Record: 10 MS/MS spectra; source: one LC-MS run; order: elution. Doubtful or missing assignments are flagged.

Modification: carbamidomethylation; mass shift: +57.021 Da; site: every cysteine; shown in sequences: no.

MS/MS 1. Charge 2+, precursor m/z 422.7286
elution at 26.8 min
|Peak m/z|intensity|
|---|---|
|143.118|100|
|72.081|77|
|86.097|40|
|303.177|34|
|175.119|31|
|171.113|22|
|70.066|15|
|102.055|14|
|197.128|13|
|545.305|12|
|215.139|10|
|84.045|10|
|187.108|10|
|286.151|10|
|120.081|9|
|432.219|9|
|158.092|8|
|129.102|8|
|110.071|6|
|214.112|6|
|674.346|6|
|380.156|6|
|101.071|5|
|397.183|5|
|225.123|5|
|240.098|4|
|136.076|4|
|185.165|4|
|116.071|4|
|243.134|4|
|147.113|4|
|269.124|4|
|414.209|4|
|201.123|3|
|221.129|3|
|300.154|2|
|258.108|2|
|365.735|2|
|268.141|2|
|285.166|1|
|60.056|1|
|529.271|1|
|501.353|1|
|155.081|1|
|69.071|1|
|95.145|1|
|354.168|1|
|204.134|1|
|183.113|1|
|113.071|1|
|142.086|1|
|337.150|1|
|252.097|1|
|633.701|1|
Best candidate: AVEIEQR
Chance of being right: 0.98
Error: -2.8 ppm | Source protein: Ribonucleoside-diphosphate reductase small chain 1 (RNR2, P09938) | Organism: Saccharomyces cerevisiae | Precursor neutral mass: 843.443 Da | Cleavage: one end was not made by the enzyme
Fragment ions: [(72.081, "imm. V"), (84.045, "imm. E-H2O"), (86.097, "imm. L/I"), (101.071, "imm. Q"), (102.055, "imm. E"), (143.118, "a2"), (158.092, "y1-NH3"), (171.113, "b2"), (175.119, "y1"), (215.139, "int. EI-CO"), (225.123, "int. EI-H2O"), (240.098, "int. EQ-H2O"), (243.134, "int. EI"), (258.108, "int. EQ"), (285.166, "y2-H2O"), (286.151, "y2-NH3"), (300.154, "b3"), (303.177, "y2"), (414.209, "y3-H2O"), (432.219, "y3"), (545.305, "y4"), (674.346, "y5")]

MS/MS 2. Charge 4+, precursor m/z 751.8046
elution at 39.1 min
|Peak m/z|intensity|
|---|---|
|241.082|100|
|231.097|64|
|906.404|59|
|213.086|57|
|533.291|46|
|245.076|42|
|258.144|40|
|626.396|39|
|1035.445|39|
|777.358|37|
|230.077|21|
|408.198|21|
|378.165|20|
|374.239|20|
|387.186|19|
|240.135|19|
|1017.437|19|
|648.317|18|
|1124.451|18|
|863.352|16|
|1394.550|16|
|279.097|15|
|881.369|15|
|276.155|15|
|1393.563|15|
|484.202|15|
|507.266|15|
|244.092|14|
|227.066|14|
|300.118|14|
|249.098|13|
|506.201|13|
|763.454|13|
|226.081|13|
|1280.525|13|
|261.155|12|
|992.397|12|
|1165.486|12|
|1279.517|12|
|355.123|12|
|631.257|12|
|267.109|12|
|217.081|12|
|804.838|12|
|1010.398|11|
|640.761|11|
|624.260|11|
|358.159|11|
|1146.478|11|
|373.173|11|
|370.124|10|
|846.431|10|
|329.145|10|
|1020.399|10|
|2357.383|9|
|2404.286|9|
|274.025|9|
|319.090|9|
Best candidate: EEENEEQHELEDVNDEEEEDKEEK at M+1
Chance of being right: 0.90
Source protein: Nuclear polyadenylated RNA-binding protein 3 (NAB3, P38996) | Organism: Saccharomyces cerevisiae | Precursor neutral mass: 3003.189 Da (M+1 peak)
Fragment ions: [(217.081, "int. ED-CO"), (226.081, "int. EN-H2O"), (227.066, "int. ED-H2O"), (230.077, "int. ND"), (231.097, "a2"), (241.082, "b2-H2O"), (244.092, "int. EN"), (245.076, "int. ED"), (249.098, "int. HE-H2O"), (258.144, "y2-H2O"), (267.109, "int. HE"), (276.155, "y2"), (329.145, "int. DVN"), (358.159, "int. LED"), (370.124, "b3-H2O"), (373.173, "int. EDK"), (387.186, "y3-H2O"), (533.291, "y4"), (631.257, "y10-H2O++"), (648.317, "y5"), (777.358, "y6"), (906.404, "y7"), (1017.437, "y8-H2O"), (1035.445, "y8"), (1146.478, "y9-H2O"), (1279.517, "y10"), (1280.525, "y10 13C"), (1393.563, "y11")]

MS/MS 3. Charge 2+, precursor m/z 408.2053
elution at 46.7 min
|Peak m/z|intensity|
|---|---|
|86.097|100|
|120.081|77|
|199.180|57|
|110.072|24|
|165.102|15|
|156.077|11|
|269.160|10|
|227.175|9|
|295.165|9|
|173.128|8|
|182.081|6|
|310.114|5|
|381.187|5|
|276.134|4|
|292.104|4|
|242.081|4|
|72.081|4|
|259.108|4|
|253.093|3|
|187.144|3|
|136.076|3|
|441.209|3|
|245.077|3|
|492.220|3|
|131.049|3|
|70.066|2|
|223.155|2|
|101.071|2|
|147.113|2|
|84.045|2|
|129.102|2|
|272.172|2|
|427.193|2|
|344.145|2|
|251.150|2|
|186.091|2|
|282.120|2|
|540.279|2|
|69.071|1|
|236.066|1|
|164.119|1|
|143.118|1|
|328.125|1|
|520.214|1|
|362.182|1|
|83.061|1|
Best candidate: none found
Precursor neutral mass: 814.396 Da

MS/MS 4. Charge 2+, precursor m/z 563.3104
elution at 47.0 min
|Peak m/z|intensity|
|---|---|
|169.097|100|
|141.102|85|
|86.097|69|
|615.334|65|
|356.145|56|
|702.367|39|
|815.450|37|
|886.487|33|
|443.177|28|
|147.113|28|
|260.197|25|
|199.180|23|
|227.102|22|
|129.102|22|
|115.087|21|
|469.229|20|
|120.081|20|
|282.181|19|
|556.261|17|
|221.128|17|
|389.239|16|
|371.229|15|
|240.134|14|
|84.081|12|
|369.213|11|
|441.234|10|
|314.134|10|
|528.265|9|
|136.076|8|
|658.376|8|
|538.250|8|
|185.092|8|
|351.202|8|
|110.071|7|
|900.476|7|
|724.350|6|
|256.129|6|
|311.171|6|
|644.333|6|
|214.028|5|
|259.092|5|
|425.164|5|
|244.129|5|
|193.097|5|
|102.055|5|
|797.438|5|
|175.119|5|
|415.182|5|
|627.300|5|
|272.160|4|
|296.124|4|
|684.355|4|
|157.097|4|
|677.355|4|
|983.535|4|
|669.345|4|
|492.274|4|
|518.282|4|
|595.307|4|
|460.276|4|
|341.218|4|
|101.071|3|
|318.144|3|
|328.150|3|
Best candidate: AAPALSPEEIK
Chance of being right: 0.99
Error: -1.3 ppm | Source protein: Protein THO1 (THO1, P40040) | Organism: Saccharomyces cerevisiae | Precursor neutral mass: 1124.606 Da | Cleavage: one end was not made by the enzyme
Fragment ions: [(84.081, "imm. K-NH3"), (86.097, "imm. L/I"), (102.055, "imm. E"), (115.087, "a2"), (129.102, "y1-H2O"), (147.113, "y1"), (240.134, "b3"), (260.197, "y2"), (272.160, "int. ALS"), (282.181, "int. PAL"), (296.124, "int. SPE-H2O"), (311.171, "b4"), (314.134, "int. SPE"), (356.145, "int. PEE"), (369.213, "int. PALS"), (371.229, "y3-H2O"), (389.239, "y3"), (443.177, "int. SPEE"), (469.229, "int. PEEI"), (492.274, "y9++"), (518.282, "y4"), (595.307, "int. PALSPE"), (615.334, "y5"), (684.355, "y6-H2O"), (702.367, "y6"), (797.438, "y7-H2O"), (815.450, "y7"), (886.487, "y8"), (983.535, "y9")]

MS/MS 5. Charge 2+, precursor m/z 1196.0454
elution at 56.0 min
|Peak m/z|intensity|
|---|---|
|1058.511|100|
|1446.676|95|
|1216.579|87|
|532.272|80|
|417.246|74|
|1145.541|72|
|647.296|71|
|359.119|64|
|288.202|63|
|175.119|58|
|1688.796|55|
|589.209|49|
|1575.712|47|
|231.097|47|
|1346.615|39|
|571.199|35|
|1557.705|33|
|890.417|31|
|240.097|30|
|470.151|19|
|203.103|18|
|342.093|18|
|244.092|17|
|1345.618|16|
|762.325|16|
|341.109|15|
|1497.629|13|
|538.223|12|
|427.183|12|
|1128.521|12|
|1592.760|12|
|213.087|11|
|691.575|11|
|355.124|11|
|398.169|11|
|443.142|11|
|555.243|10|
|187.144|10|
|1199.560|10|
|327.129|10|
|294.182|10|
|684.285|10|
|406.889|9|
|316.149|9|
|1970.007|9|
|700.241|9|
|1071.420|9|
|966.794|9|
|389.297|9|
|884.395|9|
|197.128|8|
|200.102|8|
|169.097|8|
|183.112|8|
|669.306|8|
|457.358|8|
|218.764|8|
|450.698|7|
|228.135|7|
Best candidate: TEQDDILETEASPAKDDDEIR at M+1
Chance of being right: 0.99
Source protein: Clathrin light chain (CLC1, P17891) | Organism: Saccharomyces cerevisiae | Precursor neutral mass: 2390.076 Da (M+1 peak)
Fragment ions: [(169.097, "int. PA"), (175.119, "y1"), (203.103, "a2"), (213.087, "b2-H2O"), (231.097, "b2"), (244.092, "int. QD"), (288.202, "y2"), (359.119, "int. QDD"), (417.246, "y3"), (532.272, "y4"), (571.199, "b5-H2O"), (589.209, "b5"), (647.296, "y5"), (684.285, "b6-H2O"), (762.325, "y6"), (890.417, "y7"), (1058.511, "y9"), (1128.521, "y10-NH3"), (1145.541, "y10"), (1199.560, "y11-NH3"), (1216.579, "y11"), (1345.618, "y12"), (1346.615, "y12 13C"), (1446.676, "y13"), (1557.705, "y14-H2O"), (1575.712, "y14"), (1688.796, "y15")]

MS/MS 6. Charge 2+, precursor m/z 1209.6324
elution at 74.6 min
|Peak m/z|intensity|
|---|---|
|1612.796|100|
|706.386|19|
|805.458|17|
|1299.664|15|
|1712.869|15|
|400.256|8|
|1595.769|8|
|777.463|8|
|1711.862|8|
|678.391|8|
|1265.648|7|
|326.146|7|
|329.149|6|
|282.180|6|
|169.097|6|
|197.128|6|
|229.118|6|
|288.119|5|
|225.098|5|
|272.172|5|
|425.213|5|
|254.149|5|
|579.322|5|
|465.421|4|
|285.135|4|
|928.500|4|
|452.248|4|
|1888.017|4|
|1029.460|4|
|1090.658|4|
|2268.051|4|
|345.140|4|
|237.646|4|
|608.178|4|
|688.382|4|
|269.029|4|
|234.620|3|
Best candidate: VPAITSHVPTDEELFQPNGIPR at M+1
Chance of being right: 0.90
Source protein: Serine/threonine-protein phosphatase 2B catalytic subunit A2 (CMP2, P14747) | Organism: Saccharomyces cerevisiae | Precursor neutral mass: 2417.250 Da (M+1 peak)
Fragment ions: [(169.097, "int. PA"), (197.128, "b2"), (225.098, "int. SH"), (272.172, "y2"), (282.180, "int. PAI"), (326.146, "int. TSH"), (425.213, "int. TSHV"), (678.391, "a7"), (688.382, "b7-H2O"), (706.386, "b7"), (777.463, "a8"), (805.458, "b8"), (928.500, "y8"), (1299.664, "y11"), (1595.769, "y14-NH3"), (1612.796, "y14"), (1711.862, "y15"), (1712.869, "y15 13C")]

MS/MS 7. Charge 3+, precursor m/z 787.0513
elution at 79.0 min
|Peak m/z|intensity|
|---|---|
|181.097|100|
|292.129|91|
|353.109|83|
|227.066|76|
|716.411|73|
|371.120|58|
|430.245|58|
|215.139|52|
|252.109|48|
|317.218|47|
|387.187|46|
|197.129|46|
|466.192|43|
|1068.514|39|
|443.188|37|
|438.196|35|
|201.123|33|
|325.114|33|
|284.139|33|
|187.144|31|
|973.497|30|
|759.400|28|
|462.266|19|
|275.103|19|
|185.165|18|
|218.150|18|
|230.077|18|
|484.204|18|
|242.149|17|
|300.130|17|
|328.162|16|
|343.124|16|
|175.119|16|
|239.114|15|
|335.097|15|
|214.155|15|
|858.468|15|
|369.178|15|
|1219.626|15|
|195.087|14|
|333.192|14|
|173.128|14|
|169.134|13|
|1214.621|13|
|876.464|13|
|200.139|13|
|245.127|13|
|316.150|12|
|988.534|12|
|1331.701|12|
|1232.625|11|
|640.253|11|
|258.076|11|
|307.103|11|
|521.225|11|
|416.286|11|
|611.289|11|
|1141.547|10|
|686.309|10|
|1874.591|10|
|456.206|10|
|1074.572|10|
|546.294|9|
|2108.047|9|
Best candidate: EDGSLVWNHTFVDVDNNVVAK at M+1
Chance of being right: 0.90
Source protein: Uncharacterized protein YMR106W-A (YMR106W-A, P9WEJ3) | Organism: Saccharomyces cerevisiae | Precursor neutral mass: 2358.132 Da (M+1 peak)
Fragment ions: [(200.139, "y2-H2O"), (201.123, "y2-NH3"), (218.150, "y2"), (227.066, "b2-H2O"), (317.218, "y3"), (328.162, "int. NNV"), (371.120, "b4-H2O"), (416.286, "y4"), (443.188, "int. VDNN"), (484.204, "b5-H2O"), (759.400, "y7"), (858.468, "y8"), (973.497, "y9"), (1219.626, "y11")]

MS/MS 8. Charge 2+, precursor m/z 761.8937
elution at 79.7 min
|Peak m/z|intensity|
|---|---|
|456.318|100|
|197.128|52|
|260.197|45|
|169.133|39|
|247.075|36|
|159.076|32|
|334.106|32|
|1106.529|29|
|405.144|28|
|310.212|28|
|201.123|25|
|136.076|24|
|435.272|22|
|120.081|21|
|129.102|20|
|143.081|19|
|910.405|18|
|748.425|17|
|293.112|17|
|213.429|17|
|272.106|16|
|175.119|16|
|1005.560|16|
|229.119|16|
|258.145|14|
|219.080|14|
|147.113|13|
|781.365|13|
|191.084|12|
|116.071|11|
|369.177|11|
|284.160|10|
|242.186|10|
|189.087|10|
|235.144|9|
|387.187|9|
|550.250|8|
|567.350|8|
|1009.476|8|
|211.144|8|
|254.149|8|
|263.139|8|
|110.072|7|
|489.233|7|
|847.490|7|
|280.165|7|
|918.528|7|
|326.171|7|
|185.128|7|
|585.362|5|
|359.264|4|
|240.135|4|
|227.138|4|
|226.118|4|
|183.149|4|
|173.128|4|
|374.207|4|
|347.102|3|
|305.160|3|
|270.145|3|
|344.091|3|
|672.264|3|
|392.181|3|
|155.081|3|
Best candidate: ASMDISAVYEPVLK
Chance of being right: 0.99
Error: -1.3 ppm | Source protein: Importin subunit beta-4 (KAP123, P40069) | Organism: Saccharomyces cerevisiae | Precursor neutral mass: 1521.773 Da | Cleavage: one end was not made by the enzyme
Fragment ions: [(129.102, "y1-H2O"), (136.076, "imm. Y"), (147.113, "y1"), (159.076, "b2"), (240.135, "int. SAV-H2O"), (242.186, "y2-H2O"), (258.145, "int. SAV"), (260.197, "y2"), (272.106, "b3-H2O"), (310.212, "int. PVL"), (326.171, "int. EPV"), (334.106, "int. SMD"), (359.264, "y3"), (387.187, "int. DISA"), (392.181, "int. VYE"), (405.144, "b4"), (456.318, "y4"), (489.233, "int. VYEP"), (567.350, "y5-H2O"), (585.362, "y5"), (748.425, "y6"), (847.490, "y7"), (918.528, "y8"), (1005.560, "y9")]

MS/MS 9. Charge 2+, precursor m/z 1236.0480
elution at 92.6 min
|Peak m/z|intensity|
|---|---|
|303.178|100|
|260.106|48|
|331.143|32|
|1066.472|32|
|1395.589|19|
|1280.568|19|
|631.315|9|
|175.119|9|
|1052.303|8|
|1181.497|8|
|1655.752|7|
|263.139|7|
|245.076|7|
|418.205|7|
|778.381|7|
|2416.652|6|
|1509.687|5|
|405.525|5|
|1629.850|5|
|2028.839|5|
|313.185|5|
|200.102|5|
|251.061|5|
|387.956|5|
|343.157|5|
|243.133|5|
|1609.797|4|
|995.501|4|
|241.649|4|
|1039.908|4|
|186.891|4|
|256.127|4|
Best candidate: MQALDEQFLDVDCQFGGVDQR
Chance of being right: 0.99
Error: -3.2 ppm | Source protein: Tyrosine--tRNA ligase, cytoplasmic (TYS1, P36421) | Organism: Saccharomyces cerevisiae | Precursor neutral mass: 2470.081 Da | Cleavage: one end was not made by the enzyme
Fragment ions: [(175.119, "y1"), (200.102, "int. QA"), (245.076, "int. DE"), (260.106, "b2"), (303.178, "y2"), (313.185, "int. QAL"), (331.143, "b3"), (418.205, "y3"), (631.315, "y6"), (778.381, "y7"), (1066.472, "y9"), (1181.497, "y10"), (1280.568, "y11"), (1395.589, "y12"), (1655.752, "y14")]

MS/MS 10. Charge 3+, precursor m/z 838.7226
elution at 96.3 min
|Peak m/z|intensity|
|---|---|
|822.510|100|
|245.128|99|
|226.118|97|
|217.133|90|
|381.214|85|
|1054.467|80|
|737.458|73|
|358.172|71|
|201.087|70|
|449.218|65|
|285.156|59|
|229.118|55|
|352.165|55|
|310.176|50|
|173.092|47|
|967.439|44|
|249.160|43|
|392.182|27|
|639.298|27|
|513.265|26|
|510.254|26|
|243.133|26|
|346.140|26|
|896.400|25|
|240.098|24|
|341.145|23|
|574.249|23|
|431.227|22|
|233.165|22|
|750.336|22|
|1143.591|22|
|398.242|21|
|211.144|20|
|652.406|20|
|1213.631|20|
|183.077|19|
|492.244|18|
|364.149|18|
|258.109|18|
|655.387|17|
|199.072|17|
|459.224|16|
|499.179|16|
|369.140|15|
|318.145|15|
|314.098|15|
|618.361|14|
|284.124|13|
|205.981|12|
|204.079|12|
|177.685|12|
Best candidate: EAYIDLGNLLDNESAEQEEAYK
Chance of being right: 0.90
Error: +0.6 ppm | Source protein: Enhancer of translation termination 1 (ETT1, Q08421) | Organism: Saccharomyces cerevisiae | Precursor neutral mass: 2513.146 Da | Cleavage: one end was not made by the enzyme
Fragment ions: [(173.092, "a2"), (183.077, "b2-H2O"), (201.087, "b2"), (285.156, "int. LGN"), (310.176, "y2"), (346.140, "b3-H2O"), (364.149, "b3"), (381.214, "y3"), (392.182, "int. YID"), (398.242, "int. LGNL"), (459.224, "b4-H2O"), (492.244, "y4-H2O"), (510.254, "y4"), (574.249, "b5-H2O"), (639.298, "y5"), (750.336, "y6-NH3"), (896.400, "y7"), (967.439, "y8"), (1054.467, "y9")]

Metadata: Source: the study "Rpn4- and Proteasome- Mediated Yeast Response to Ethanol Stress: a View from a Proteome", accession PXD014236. Source species: Saccharomyces cerevisiae. Recorded for this sample: medium: YPD. Protein digestion was performed with trypsin. What were the spectra measured on? Q Exactive HF.